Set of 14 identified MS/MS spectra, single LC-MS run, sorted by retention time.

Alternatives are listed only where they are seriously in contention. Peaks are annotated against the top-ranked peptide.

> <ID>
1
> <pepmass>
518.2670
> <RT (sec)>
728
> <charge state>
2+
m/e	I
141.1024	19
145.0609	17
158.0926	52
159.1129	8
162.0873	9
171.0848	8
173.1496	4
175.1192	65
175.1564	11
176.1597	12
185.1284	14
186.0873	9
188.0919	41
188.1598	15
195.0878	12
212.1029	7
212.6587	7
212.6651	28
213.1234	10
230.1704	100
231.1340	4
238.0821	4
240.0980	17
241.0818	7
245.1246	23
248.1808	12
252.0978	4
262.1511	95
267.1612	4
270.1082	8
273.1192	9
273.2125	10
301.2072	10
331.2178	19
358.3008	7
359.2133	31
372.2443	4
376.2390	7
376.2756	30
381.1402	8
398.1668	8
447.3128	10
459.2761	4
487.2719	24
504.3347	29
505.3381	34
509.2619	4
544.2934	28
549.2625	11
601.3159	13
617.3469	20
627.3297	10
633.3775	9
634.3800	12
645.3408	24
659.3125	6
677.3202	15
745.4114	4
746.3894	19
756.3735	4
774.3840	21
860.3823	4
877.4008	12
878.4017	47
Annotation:
  175.1192 y1
  262.1511 y2
  549.2625 y5
  677.3202 y6
  359.2133 b1
  487.2719 b2
  544.2934 b3
  645.3408 b4
  774.3840 b5
  158.0926 y1-NH3
  245.1246 y2-NH3
  659.3125 y6-H2O
  627.3297 b4-H2O
  756.3735 b5-H2O
  331.2178 a1
  459.2761 a2
  617.3469 a4
  746.3894 a5
  509.2619 prec-H2O^2
  230.1704 whole tag
Candidate peptides:
- [TMT6plex]-EQGTESR: almost certain, 99%

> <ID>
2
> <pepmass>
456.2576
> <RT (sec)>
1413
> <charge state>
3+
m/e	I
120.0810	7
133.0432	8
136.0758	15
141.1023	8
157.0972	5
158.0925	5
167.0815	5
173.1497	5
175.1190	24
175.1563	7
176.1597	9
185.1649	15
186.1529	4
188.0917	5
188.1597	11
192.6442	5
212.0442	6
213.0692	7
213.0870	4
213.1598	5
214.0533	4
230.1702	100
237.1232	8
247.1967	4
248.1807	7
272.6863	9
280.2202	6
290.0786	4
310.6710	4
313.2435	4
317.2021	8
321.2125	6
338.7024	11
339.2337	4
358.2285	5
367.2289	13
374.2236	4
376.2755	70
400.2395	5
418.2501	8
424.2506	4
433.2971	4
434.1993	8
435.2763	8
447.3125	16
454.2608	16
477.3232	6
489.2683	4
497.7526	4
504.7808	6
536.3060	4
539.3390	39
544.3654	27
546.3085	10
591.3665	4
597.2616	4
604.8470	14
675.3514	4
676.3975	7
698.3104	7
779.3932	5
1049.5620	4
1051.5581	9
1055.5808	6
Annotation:
  376.2755 y1
  477.3232 y2
  591.3665 y3
  317.2021 b1
  418.2501 b2
  546.3085 b3
  675.3514 b4
  400.2395 b2-H2O
  230.1702 whole tag
Candidate peptides:
- [TMT6plex]-STQETNTK[TMT6plex]: almost certain, 99%

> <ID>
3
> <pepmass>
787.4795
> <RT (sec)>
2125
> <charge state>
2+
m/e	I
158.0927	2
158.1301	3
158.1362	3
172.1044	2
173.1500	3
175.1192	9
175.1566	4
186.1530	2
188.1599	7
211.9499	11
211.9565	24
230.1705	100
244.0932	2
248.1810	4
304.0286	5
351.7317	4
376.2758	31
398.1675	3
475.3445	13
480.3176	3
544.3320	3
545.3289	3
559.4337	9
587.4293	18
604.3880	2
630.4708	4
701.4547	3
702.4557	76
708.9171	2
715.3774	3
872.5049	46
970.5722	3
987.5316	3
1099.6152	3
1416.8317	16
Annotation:
  376.2758 y1
  475.3445 y2
  604.3880 y3
  872.5049 y6
  987.5316 y7
  587.4293 b1
  702.4557 b2
  970.5722 b5
  1099.6152 b6
  559.4337 a1
  244.0932 internal NE
  398.1675 internal PGNE
  230.1705 whole tag
Candidate peptides:
- [TMT6plex]-K[TMT6plex]DPGNEVK[TMT6plex]: almost certain, 99%

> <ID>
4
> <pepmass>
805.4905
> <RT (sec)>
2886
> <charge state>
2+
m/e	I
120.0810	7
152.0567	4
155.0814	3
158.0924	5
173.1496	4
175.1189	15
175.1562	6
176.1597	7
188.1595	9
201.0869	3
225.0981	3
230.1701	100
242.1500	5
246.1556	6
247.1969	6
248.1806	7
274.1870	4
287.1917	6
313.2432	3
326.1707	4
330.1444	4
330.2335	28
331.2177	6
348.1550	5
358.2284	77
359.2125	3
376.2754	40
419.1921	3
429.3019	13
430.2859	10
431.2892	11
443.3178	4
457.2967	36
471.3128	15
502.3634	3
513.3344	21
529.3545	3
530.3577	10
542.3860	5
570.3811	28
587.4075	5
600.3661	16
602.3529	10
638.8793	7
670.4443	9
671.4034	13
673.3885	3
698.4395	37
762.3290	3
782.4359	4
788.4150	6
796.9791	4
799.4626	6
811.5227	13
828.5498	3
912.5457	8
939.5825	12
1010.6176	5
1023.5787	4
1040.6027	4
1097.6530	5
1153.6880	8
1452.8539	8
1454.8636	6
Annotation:
  376.2754 y1
  513.3344 y2
  600.3661 y3
  671.4034 y4
  799.4626 y5
  912.5457 y6
  1040.6027 y7
  1153.6880 y8
  358.2284 b1
  457.2967 b2
  570.3811 b3
  698.4395 b4
  811.5227 b5
  939.5825 b6
  1010.6176 b7
  1097.6530 b8
  782.4359 y5-NH3
  1023.5787 y7-NH3
  330.2335 a1
  429.3019 a2
  542.3860 a3
  670.4443 a4
  796.9791 prec-NH3^2
  225.0981 internal SH
  242.1500 internal LQ
  230.1701 whole tag
Candidate peptides:
- [TMT6plex]-QVLQLQASHK[TMT6plex]: almost certain, 99%

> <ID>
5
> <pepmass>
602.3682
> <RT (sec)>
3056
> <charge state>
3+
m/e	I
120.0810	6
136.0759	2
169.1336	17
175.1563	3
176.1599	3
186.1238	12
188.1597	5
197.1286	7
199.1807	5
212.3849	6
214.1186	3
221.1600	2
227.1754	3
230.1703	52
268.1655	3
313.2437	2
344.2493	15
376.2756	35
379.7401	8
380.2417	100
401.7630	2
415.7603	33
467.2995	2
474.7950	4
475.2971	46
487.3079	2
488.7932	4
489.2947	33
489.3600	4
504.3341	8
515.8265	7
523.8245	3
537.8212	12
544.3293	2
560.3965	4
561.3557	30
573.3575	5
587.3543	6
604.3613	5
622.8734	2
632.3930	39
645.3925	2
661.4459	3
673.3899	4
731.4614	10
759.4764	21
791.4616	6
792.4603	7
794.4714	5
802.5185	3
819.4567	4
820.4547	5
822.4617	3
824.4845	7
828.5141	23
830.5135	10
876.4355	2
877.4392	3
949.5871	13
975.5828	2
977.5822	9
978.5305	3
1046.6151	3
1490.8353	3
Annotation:
  376.2756 y1
  504.3341 y2
  561.3557 y3
  632.3930 y4
  731.4614 y5
  828.5141 y6
  975.5828 y7
  1046.6151 y8
  759.4764 b3
  380.2417 b3^2
  830.5135 b4
  415.7603 b4^2
  977.5822 b5
  489.2947 b5^2
  537.8212 b6^2
  587.3543 b7^2
  622.8734 b8^2
  487.3079 y2-NH3
  544.3293 y3-NH3
  802.5185 a4
  949.5871 a5
  169.1336 internal PV-CO
  197.1286 internal PV
  268.1655 internal PVA
  120.0810 F immonium
  230.1703 whole tag
Candidate peptides:
- [TMT6plex]-GK[TMT6plex]DAFPVAGQK[TMT6plex]: almost certain, 99%

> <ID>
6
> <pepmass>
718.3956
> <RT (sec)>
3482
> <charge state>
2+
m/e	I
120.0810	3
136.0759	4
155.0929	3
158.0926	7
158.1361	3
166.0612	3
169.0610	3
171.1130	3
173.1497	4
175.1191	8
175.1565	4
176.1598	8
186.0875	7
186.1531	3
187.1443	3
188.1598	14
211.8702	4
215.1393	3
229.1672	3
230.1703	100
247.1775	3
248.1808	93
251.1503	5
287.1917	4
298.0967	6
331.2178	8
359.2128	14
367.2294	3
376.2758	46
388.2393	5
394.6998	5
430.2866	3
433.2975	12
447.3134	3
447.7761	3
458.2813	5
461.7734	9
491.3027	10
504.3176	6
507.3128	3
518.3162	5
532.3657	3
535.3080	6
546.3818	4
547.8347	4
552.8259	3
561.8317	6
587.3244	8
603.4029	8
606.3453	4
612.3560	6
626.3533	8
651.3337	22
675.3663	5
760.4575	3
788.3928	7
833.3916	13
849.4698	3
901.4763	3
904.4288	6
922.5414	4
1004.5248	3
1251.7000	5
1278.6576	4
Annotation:
  376.2758 y1
  433.2975 y2
  532.3657 y3
  603.4029 y4
  849.4698 y6
  359.2128 b1
  458.2813 b2
  587.3244 b3
  833.3916 b5
  904.4288 b6
  331.2178 a1
  430.2866 a2
  230.1703 whole tag
Candidate peptides:
- [TMT6plex]-EVEMDAVGK[TMT6plex]: almost certain, 99%

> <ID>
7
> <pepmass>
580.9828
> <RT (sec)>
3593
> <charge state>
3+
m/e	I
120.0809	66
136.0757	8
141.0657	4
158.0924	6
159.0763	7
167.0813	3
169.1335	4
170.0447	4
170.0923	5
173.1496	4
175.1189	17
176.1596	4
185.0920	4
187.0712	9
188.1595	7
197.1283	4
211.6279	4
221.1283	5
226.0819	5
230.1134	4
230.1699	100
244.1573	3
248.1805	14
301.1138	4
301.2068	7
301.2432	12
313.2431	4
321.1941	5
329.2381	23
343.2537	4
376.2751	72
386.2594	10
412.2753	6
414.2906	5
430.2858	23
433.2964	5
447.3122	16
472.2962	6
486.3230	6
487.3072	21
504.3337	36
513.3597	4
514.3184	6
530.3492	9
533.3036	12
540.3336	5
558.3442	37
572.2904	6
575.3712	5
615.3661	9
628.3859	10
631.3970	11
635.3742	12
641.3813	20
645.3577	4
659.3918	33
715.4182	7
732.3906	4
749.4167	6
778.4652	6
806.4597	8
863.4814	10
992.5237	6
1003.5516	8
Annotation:
  376.2751 y1
  504.3337 y2
  635.3742 y3
  749.4167 y4
  329.2381 b1
  430.2858 b2
  558.3442 b3
  659.3918 b4
  806.4597 b5
  863.4814 b6
  992.5237 b7
  486.3230 y2-H2O
  487.3072 y2-NH3
  244.1573 y2-NH3^2
  732.3906 y4-NH3
  412.2753 b2-H2O
  540.3336 b3-H2O
  641.3813 b4-H2O
  301.2432 a1
  530.3492 a3
  631.3970 a4
  778.4652 a5
  159.0763 internal GE-CO
  187.0712 internal GE
  230.1134 internal TQ
  301.1138 internal GEN
  120.0809 F immonium
  230.1699 whole tag
Candidate peptides:
- [TMT6plex]-VTQTFGENMQK[TMT6plex]: almost certain, 99%

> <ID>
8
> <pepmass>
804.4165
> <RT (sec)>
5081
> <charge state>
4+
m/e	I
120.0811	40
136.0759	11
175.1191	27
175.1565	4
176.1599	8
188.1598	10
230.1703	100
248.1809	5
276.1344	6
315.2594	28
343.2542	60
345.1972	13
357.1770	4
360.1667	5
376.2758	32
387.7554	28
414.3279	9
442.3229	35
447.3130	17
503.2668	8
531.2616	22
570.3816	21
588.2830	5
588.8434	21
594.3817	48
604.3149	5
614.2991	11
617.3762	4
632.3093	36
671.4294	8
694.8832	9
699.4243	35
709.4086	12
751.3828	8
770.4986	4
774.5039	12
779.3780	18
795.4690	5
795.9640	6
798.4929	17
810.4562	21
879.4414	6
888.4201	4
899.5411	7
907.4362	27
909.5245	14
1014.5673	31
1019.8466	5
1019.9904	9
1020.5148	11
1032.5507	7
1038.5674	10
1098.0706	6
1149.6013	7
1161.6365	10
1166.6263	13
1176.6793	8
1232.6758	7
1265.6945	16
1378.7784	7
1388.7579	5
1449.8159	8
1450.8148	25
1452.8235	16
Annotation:
  175.1191 y1
  774.5039 y4
  387.7554 y4^2
  1176.6793 y8
  588.8434 y8^2
  1388.7579 y10
  694.8832 y10^2
  1032.5507 y16^2
  1098.0706 y17^2
  345.1972 b1
  531.2616 b3
  632.3093 b4
  779.3780 b5
  907.4362 b6
  1020.5148 b7
  1019.9904 b16^2
  614.2991 b4-H2O
  503.2668 a3
  604.3149 a4
  751.3828 a5
  879.4414 a6
  120.0811 F immonium
  136.0759 Y immonium
  230.1703 whole tag
Candidate peptides:
- [TMT6plex]-DGETFQLMGLYGREPDLSSDIK[TMT6plex]ER: highly likely, 90%
Likely also present: [TMT6plex]-LVQEVTDFAK[TMT6plex], 2+, precursor 804.48. Ions: y1 376.2758, b2 442.3229, y2 447.3130, b3 570.3816, y3 594.3817, b4 699.4243, y4 709.4086, b5 798.4929, y5 810.4562, b6 899.5411, y6 909.5245, b7 1014.5673, y7 1038.5674, b8 1161.6365, y8 1166.6263, b9 1232.6758, y9 1265.6945

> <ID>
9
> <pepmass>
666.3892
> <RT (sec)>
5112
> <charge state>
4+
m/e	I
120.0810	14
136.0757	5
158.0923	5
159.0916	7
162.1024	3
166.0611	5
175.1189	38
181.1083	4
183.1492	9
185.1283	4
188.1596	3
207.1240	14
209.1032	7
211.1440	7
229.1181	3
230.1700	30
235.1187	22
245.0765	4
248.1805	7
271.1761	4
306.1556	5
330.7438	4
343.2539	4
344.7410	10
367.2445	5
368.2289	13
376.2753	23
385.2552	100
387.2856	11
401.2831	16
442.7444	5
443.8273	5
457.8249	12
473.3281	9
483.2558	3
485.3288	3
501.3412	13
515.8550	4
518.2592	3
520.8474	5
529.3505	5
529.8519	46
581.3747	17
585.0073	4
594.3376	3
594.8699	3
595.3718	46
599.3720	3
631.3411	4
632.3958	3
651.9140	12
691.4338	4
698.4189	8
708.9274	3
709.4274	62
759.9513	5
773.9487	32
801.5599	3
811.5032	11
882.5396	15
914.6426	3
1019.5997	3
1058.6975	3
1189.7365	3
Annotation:
  175.1189 y1
  385.2552 y3
  698.4189 y6
  811.5032 y7
  882.5396 y8
  1019.5997 y9
  344.7410 b2^2
  801.5599 b3
  401.2831 b3^2
  914.6426 b4
  457.8249 b4^2
  501.3412 b5^2
  1058.6975 b6
  529.8519 b6^2
  1189.7365 b7
  595.3718 b7^2
  651.9140 b8^2
  709.4274 b9^2
  773.9487 b10^2
  594.3376 b12^3
  158.0923 y1-NH3
  271.1761 y2-NH3
  367.2445 y3-H2O
  368.2289 y3-NH3
  483.2558 y4-NH3
  520.8474 b6-H2O^2
  181.1083 internal HA-CO
  183.1492 internal PL-CO
  185.1283 internal AI
  207.1240 internal PH-CO
  209.1032 internal HA
  211.1440 internal PL
  229.1181 internal ID
  235.1187 internal PH
  245.0765 internal DE
  306.1556 internal PHA
  230.1700 whole tag
Candidate peptides:
- [TMT6plex]-K[TMT6plex]TLISGMIDEPHAIVVDPLR: almost certain, 99%

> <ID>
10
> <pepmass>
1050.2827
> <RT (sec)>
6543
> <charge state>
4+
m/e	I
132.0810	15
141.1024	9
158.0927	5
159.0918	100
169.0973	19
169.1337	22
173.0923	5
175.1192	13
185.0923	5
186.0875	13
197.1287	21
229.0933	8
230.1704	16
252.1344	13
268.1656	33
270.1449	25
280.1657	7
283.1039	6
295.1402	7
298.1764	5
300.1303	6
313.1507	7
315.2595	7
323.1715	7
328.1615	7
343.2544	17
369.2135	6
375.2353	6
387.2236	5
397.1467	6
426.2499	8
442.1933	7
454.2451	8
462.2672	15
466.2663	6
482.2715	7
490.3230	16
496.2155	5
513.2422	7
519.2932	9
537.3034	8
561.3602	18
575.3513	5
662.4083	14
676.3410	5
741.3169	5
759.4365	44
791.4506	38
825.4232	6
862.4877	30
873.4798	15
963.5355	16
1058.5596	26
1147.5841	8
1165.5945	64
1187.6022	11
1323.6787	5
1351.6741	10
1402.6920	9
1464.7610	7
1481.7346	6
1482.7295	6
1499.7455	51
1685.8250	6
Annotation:
  175.1192 y1
  375.2353 y3
  462.2672 y4
  575.3513 y5
  759.4365 y7
  873.4798 y8
  1058.5596 y10
  1187.6022 y11
  1402.6920 y13
  1499.7455 y14
  1685.8250 y15
  343.2544 b1
  490.3230 b2
  561.3602 b3
  662.4083 b4
  791.4506 b5
  862.4877 b6
  963.5355 b7
  1165.5945 b9
  1351.6741 b10
  1464.7610 b11
  158.0927 y1-NH3
  1481.7346 y14-H2O
  1482.7295 y14-NH3
  1147.5841 b9-H2O
  315.2595 a1
  1323.6787 a10
  141.1024 internal PA-CO
  169.0973 internal PA
  169.1337 internal VP-CO
  173.0923 internal AT
  185.0923 internal PS
  186.0875 internal NA
  197.1287 internal VP
  229.0933 internal NN
  252.1344 internal PAT-H2O
  268.1656 internal VPA
  270.1449 internal PAT
  280.1657 internal TPV-H2O
  295.1402 internal PSQ-H2O
  298.1764 internal TPV
  300.1303 internal NAN
  313.1507 internal PSQ
  328.1615 internal NNV
  369.2135 internal VPAT
  442.1933 internal PSQE
  454.2451 internal PVAW
  466.2663 internal PATPV
  537.3034 internal PATPVA
  159.0918 W immonium
  230.1704 whole tag
Candidate peptides:
- [TMT6plex]-LFATEATSDWLNANNVPATPVAWPSQEGQNPSLSSIR: almost certain, 99%

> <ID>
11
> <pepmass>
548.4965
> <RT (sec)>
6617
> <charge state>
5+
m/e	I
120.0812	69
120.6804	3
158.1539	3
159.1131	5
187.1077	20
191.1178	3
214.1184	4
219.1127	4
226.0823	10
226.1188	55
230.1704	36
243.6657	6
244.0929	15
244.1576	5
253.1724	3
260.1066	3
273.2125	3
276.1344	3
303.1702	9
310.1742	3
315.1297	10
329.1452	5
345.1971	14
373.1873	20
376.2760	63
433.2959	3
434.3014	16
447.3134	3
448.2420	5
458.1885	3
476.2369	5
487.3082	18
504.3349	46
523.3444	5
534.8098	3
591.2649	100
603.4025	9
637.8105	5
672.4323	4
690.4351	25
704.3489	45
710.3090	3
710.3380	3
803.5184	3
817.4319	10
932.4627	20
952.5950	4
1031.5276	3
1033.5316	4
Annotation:
  376.2760 y1
  504.3349 y2
  603.4025 y3
  690.4351 y4
  803.5184 y5
  345.1971 b1
  476.2369 b2
  591.2649 b3
  704.3489 b4
  817.4319 b5
  932.4627 b6
  1031.5276 b7
  487.3082 y2-NH3
  244.1576 y2-NH3^2
  448.2420 a2
  159.1131 internal SV-CO
  187.1077 internal SV
  191.1178 internal AF-CO
  214.1184 internal VN
  219.1127 internal AF
  226.0823 internal NE-H2O
  226.1188 internal PQ
  244.0929 internal NE
  276.1344 internal QF
  315.1297 internal NEA
  329.1452 internal DVN
  373.1873 internal PQF
  458.1885 internal DVNE
  120.0812 F immonium
  230.1704 whole tag
Candidate peptides:
- [TMT6plex]-DMDLIDVNEAFAPQFLSVQK[TMT6plex]: almost certain, 99%

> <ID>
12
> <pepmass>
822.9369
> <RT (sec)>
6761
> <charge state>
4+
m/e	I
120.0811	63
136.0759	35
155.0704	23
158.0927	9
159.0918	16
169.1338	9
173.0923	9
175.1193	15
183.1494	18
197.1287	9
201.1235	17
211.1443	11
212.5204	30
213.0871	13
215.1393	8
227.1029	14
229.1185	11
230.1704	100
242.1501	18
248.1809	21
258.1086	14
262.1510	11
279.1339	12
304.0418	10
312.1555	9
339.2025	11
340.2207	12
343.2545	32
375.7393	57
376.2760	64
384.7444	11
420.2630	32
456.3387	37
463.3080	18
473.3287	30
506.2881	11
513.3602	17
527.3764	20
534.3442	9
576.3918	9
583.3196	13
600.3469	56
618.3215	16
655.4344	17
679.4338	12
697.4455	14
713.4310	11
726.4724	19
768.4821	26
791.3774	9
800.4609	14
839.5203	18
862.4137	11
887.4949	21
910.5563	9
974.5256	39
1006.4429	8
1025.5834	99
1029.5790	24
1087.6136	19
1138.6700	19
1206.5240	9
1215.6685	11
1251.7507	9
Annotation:
  175.1193 y1
  262.1510 y2
  618.3215 y5
  1006.4429 y9
  1206.5240 y11
  343.2545 b1
  456.3387 b2
  527.3764 b3
  655.4344 b4
  726.4724 b5
  1029.5790 b8
  158.0927 y1-NH3
  230.1704 whole tag
Candidate peptides:
- [TMT6plex]-ILAQATSDLVNAIK[TMT6plex]ADAEGESDLENSR: highly likely, 90%

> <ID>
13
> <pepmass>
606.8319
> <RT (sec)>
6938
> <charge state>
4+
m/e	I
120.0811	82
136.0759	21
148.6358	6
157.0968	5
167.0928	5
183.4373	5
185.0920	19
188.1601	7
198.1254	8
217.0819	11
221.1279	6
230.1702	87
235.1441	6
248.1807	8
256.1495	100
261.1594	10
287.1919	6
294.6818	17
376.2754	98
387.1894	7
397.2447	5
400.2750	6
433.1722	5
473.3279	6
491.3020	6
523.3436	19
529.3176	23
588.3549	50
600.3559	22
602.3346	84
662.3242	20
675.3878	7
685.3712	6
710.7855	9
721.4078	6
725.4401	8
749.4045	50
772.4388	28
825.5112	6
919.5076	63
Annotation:
  376.2754 y1
  491.3020 y2
  588.3549 y3
  294.6818 y3^2
  675.3878 y4
  772.4388 y5
  287.1919 b1
  400.2750 b2
  602.3346 b4
  749.4045 b5
  919.5076 b7
  721.4078 a5
  157.0968 internal GV
  185.0920 internal PS
  217.0819 internal DT
  261.1594 internal FL
  120.0811 F immonium
  230.1702 whole tag
Candidate peptides:
- [TMT6plex]-GLSDFLGVISDTFAPSPDK[TMT6plex]: almost certain, 99%

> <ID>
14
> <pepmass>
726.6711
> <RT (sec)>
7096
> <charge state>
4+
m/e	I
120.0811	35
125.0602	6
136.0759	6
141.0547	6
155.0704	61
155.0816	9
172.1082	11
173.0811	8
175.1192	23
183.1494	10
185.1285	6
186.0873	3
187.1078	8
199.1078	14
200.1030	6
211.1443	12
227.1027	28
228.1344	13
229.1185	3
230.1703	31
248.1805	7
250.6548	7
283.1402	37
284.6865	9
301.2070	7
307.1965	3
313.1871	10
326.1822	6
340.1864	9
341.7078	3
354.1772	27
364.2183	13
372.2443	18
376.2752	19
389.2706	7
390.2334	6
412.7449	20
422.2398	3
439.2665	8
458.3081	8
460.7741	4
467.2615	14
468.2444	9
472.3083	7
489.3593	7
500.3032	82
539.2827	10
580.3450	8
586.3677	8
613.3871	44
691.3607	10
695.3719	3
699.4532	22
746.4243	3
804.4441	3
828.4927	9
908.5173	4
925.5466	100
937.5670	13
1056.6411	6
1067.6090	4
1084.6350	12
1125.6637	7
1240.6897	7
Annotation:
  175.1192 y1
  458.3081 y4
  586.3677 y5
  699.4532 y6
  828.4927 y7
  925.5466 y8
  1125.6637 y10
  1240.6897 y11
  301.2070 b1
  372.2443 b2
  500.3032 b3
  613.3871 b4
  937.5670 b7
  1084.6350 b8
  908.5173 y8-NH3
  1067.6090 b8-NH3
  472.3083 a3
  1056.6411 a8
  155.0816 internal PG
  172.1082 internal AQ-CO
  183.1494 internal PL-CO
  185.1285 internal AL
  186.0873 internal GQ
  199.1078 internal PE-CO
  200.1030 internal AQ
  211.1443 internal PL
  227.1027 internal PE
  228.1344 internal IN
  229.1185 internal LD
  283.1402 internal PGQ
  313.1871 internal AQI
  340.1864 internal PEI
  354.1772 internal PGQA
  467.2615 internal PGQAL
  468.2444 internal PEIQ
  539.2827 internal PEIQA
  580.3450 internal PGQALL
  120.0811 F immonium
  230.1703 whole tag
Candidate peptides:
- [TMT6plex]-AAQINPLFPGQALLDTVPEIQALVR: almost certain, 99%

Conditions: Material from Mus musculus was analysed. The sample: material: liver. Proteolytic enzyme: trypsin. Measured on Q Exactive HF.